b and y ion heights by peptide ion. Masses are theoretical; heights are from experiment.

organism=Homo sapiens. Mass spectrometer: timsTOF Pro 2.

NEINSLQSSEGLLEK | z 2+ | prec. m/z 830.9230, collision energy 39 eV
```
m/z 244.0928 intensiteit 0.82 b(2);
m/z 276.1554 intensiteit 0.46 y(2);
m/z 357.1768 intensiteit 1.00 b(3);
m/z 389.2395 intensiteit 0.48 y(3);
m/z 471.2198 intensiteit 0.32 b(4);
m/z 558.2518 intensiteit 0.53 b(5);
m/z 559.3450 intensiteit 0.43 y(5);
m/z 671.3359 intensiteit 0.53 b(6);
m/z 688.3876 intensiteit 0.48 y(6);
m/z 775.4196 intensiteit 0.35 y(7);
m/z 799.3945 intensiteit 0.29 b(7);
m/z 862.4517 intensiteit 0.70 y(8);
m/z 886.4265 intensiteit 0.31 b(8);
m/z 973.4585 intensiteit 0.08 b(9);
m/z 990.5102 intensiteit 0.71 y(9);
m/z 1102.5011 intensiteit 0.20 b(10);
m/z 1103.5942 intensiteit 0.20 y(10);
m/z 1190.6263 intensiteit 0.46 y(11);
m/z 1304.6692 intensiteit 0.18 y(12);
m/z 1417.7533 intensiteit 0.38 y(13)
```

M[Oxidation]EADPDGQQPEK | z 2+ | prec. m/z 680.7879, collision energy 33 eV
```
m/z 348.1224 intensiteit 0.37 b(3);
m/z 373.2082 intensiteit 0.43 y(3);
m/z 463.1493 intensiteit 0.34 b(4);
m/z 501.2668 intensiteit 0.93 y(4);
m/z 686.3468 intensiteit 1.00 y(6);
m/z 898.4265 intensiteit 0.84 y(8);
m/z 988.3677 intensiteit 0.15 b(9);
m/z 1013.4534 intensiteit 0.63 y(9)
```

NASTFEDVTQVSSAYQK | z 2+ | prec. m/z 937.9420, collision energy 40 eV
```
m/z 275.1714 intensiteit 0.94 y(2);
m/z 374.1670 intensiteit 0.89 b(4);
m/z 438.2347 intensiteit 0.86 y(3);
m/z 509.2718 intensiteit 0.38 y(4);
m/z 521.2354 intensiteit 0.46 b(5);
m/z 596.3038 intensiteit 0.37 y(5);
m/z 650.2780 intensiteit 0.34 b(6);
m/z 683.3359 intensiteit 0.98 y(6);
m/z 765.3050 intensiteit 0.63 b(7);
m/z 782.4043 intensiteit 1.00 y(7);
m/z 864.3734 intensiteit 0.34 b(8);
m/z 910.4629 intensiteit 0.17 y(8);
m/z 965.4211 intensiteit 0.34 b(9);
m/z 1011.5106 intensiteit 0.38 y(9);
m/z 1110.5790 intensiteit 0.63 y(10);
m/z 1225.6060 intensiteit 0.63 y(11)
```

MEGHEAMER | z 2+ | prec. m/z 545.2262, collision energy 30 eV
```
m/z 261.0904 intensiteit 0.55 b(2);
m/z 304.1616 intensiteit 0.60 y(2);
m/z 318.1118 intensiteit 0.13 b(3);
m/z 435.2020 intensiteit 0.44 y(3);
m/z 455.1707 intensiteit 0.13 b(4);
m/z 506.2391 intensiteit 1.00 y(4);
m/z 584.2133 intensiteit 0.11 b(5);
m/z 635.2817 intensiteit 0.24 y(5);
m/z 655.2504 intensiteit 0.10 b(6);
m/z 772.3406 intensiteit 0.54 y(6);
m/z 829.3621 intensiteit 0.76 y(7);
m/z 915.3335 intensiteit 0.41 b(8);
m/z 958.4047 intensiteit 0.34 y(8)
```

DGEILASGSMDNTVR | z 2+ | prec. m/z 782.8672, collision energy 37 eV
```
m/z 274.1874 intensiteit 0.22 y(2);
m/z 302.0983 intensiteit 0.87 b(3);
m/z 375.2350 intensiteit 0.07 y(3);
m/z 415.1823 intensiteit 1.00 b(4);
m/z 489.2780 intensiteit 0.17 y(4);
m/z 528.2664 intensiteit 0.39 b(5);
m/z 599.3035 intensiteit 0.19 b(6);
m/z 604.3049 intensiteit 0.19 y(5);
m/z 686.3356 intensiteit 0.21 b(7);
m/z 735.3454 intensiteit 0.14 y(6);
m/z 743.3570 intensiteit 0.13 b(8);
m/z 822.3774 intensiteit 0.06 y(7);
m/z 879.3989 intensiteit 0.37 y(8);
m/z 966.4309 intensiteit 0.34 y(9);
m/z 1037.4680 intensiteit 0.35 y(10);
m/z 1150.5521 intensiteit 0.23 y(11);
m/z 1263.6361 intensiteit 0.06 y(12);
m/z 1291.5471 intensiteit 0.18 b(13)
```

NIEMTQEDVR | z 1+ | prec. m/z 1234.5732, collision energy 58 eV
```
m/z 274.1874 intensiteit 1.00 y(2);
m/z 357.1768 intensiteit 0.59 b(3);
m/z 488.2173 intensiteit 0.31 b(4);
m/z 589.2650 intensiteit 0.59 b(5);
m/z 747.3632 intensiteit 0.77 y(6)
```

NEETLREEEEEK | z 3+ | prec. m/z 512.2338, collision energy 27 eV
```
m/z 244.0928 intensiteit 0.17 b(2);
m/z 276.1554 intensiteit 0.15 y(2);
m/z 373.1354 intensiteit 0.04 b(3);
m/z 405.1980 intensiteit 0.34 y(3);
m/z 474.1831 intensiteit 0.17 b(4);
m/z 474.7171 intensiteit 0.55 y(7)^2+;
m/z 501.2303 intensiteit 0.26 b(8)^2+;
m/z 531.2591 intensiteit 0.51 y(8)^2+;
m/z 534.2406 intensiteit 0.10 y(4);
m/z 581.7830 intensiteit 1.00 y(9)^2+;
m/z 646.3043 intensiteit 0.84 y(10)^2+;
m/z 663.2832 intensiteit 0.14 y(5);
m/z 710.8256 intensiteit 0.21 y(11)^2+;
m/z 743.3682 intensiteit 0.07 b(6);
m/z 792.3257 intensiteit 0.17 y(6);
m/z 1001.4534 intensiteit 0.07 b(8)
```

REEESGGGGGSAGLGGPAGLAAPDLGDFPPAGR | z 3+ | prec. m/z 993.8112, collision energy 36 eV
```
m/z 400.2303 intensiteit 0.28 y(4);
m/z 497.2831 intensiteit 0.57 y(5);
m/z 544.2361 intensiteit 0.22 b(4);
m/z 566.2367 intensiteit 0.56 b(13)^2+;
m/z 571.2855 intensiteit 1.00 y(11)^2+;
m/z 606.8040 intensiteit 0.78 y(12)^2+;
m/z 631.2682 intensiteit 0.43 b(5);
m/z 642.3226 intensiteit 0.45 y(13)^2+;
m/z 644.3515 intensiteit 0.10 y(6);
m/z 651.2895 intensiteit 0.67 b(15)^2+;
m/z 698.8646 intensiteit 0.51 y(14)^2+;
m/z 727.3754 intensiteit 0.11 y(15)^2+;
m/z 728.3266 intensiteit 0.49 b(17)^2+;
m/z 745.3111 intensiteit 0.11 b(7);
m/z 759.3784 intensiteit 0.41 y(7);
m/z 763.8452 intensiteit 0.36 b(18)^2+;
m/z 792.3558 intensiteit 0.24 b(19)^2+;
m/z 802.3326 intensiteit 0.57 b(8);
m/z 811.4203 intensiteit 0.44 y(17)^2+;
m/z 816.3999 intensiteit 0.37 y(8);
m/z 839.9310 intensiteit 0.46 y(18)^2+;
m/z 848.8979 intensiteit 0.38 b(20)^2+;
m/z 868.4418 intensiteit 0.48 y(19)^2+;
m/z 884.4164 intensiteit 0.81 b(21)^2+;
m/z 919.9350 intensiteit 0.63 b(22)^2+;
m/z 968.4614 intensiteit 0.48 b(23)^2+;
m/z 1003.4075 intensiteit 0.13 b(11);
m/z 1131.4661 intensiteit 0.41 b(13);
m/z 1141.5636 intensiteit 0.57 y(11);
m/z 1212.6007 intensiteit 0.11 y(12);
m/z 1242.0753 intensiteit 0.23 b(28)^2+;
m/z 1358.5931 intensiteit 0.27 b(16)
```

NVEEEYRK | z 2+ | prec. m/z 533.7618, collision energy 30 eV
```
m/z 214.1186 intensiteit 0.10 b(2);
m/z 303.2139 intensiteit 0.43 y(2);
m/z 343.1612 intensiteit 0.24 b(3);
m/z 466.2773 intensiteit 0.32 y(3);
m/z 472.2038 intensiteit 0.09 b(4);
m/z 595.3198 intensiteit 0.41 y(4);
m/z 601.2464 intensiteit 0.05 b(5);
m/z 724.3624 intensiteit 0.50 y(5);
m/z 853.4050 intensiteit 1.00 y(6);
m/z 920.4108 intensiteit 0.21 b(7);
m/z 952.4734 intensiteit 0.18 y(7)
```

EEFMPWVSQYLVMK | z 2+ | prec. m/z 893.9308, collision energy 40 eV
```
m/z 259.0925 intensiteit 1.00 b(2);
m/z 278.1533 intensiteit 0.26 y(2);
m/z 377.2217 intensiteit 0.32 y(3);
m/z 406.1609 intensiteit 0.87 b(3);
m/z 537.2014 intensiteit 0.31 b(4);
m/z 634.2542 intensiteit 0.24 b(5);
m/z 653.3691 intensiteit 0.19 y(5);
m/z 781.4277 intensiteit 0.19 y(6);
m/z 868.4597 intensiteit 0.39 y(7);
m/z 1250.6602 intensiteit 0.45 y(10)
```